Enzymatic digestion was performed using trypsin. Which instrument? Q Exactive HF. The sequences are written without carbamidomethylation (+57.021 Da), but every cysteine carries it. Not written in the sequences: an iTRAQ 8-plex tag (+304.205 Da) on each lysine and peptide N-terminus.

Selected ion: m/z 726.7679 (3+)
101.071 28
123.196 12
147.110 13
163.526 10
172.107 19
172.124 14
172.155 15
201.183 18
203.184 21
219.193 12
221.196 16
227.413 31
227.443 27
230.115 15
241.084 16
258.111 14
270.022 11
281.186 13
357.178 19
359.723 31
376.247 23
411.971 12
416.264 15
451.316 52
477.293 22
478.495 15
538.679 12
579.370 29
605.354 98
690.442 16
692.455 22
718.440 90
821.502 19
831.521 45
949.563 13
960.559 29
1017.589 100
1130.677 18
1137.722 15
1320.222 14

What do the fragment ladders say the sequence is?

Taking the precursor at m/z 726.7679 with its charge of 3+, we get a neutral mass of 2177.282 Da.

Beginning at water plus a proton (19.018), read the y ions from the C-terminus:
y1 451.316: +432.298 = K(+304.21)
y2 579.370: +128.054 = Q
y3 692.455: +113.085 = L/I
y4 821.502: +129.047 = E
y5 949.563: +128.061 = Q
Whole peptide (MH+) minus the last y ion: 1228.73 = an open gap

b series, reading in from the N-terminus, initial value a proton (1.007):
b1 376.247: +375.240 = A with the terminal +304.21
b2 477.293: +101.046 = T
b3 605.354: +128.061 = Q
b4 718.440: +113.086 = L/I
b5 831.521: +113.081 = L/I
b6 960.559: +129.038 = E
b7 1017.589: +57.030 = G
b8 1130.677: +113.088 = L/I

b 1130.677 plus y 949.563 differs from the neutral mass plus two protons by 99.06 = V

The match is the peptide ATQLLEGLVQELQK. Its calculated mass is 2177.288 Da. Note that the steps do not separate L from I.

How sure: high, 99%
Identified fragments: 1017.59 (b7+), 605.35 (b3+), 718.44 (b4+), 451.32 (y1+), 831.52 (b5+), 960.56 (b6+), 579.37 (y2+), 101.07 (imm(Q)), 376.25 (b1+), 692.46 (y3+), 477.29 (b2+), 357.18 (int VQE), 821.50 (y4+), 1130.68 (b8+), 690.44 (a4+), 230.12 (int TQ), 949.56 (y5+)